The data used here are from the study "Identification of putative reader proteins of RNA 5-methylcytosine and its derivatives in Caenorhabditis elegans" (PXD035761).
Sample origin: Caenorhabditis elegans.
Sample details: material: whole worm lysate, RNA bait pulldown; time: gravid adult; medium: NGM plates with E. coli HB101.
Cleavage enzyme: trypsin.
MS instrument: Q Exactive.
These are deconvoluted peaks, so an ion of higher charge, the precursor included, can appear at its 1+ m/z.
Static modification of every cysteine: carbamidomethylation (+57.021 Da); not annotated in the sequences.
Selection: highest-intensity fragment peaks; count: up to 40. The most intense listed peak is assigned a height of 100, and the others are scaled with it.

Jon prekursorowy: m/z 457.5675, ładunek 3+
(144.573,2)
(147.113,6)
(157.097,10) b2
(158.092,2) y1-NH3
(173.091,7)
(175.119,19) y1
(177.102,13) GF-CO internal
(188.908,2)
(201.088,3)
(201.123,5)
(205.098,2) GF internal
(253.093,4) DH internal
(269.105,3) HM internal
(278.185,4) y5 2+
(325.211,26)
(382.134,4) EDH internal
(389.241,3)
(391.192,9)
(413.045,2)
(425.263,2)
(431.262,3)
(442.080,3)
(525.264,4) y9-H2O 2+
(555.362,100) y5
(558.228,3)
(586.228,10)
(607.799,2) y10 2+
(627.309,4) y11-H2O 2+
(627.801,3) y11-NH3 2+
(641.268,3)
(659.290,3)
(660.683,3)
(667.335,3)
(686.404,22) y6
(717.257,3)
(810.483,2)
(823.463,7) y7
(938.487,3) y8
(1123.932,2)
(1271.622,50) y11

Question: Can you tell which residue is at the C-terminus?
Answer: Arginine (R)

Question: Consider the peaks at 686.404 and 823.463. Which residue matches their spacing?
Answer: The two peaks differ by 137.059; this matches histidine (H), residue mass 137.059.

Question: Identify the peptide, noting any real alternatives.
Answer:
#1 VGFEDHMPGLLR (0.99)

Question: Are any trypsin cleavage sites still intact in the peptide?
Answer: None were missed.

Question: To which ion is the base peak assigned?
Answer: Ion y5 is the peak at m/z 555.362: the last 5 residues (PGLLR), charge 1+.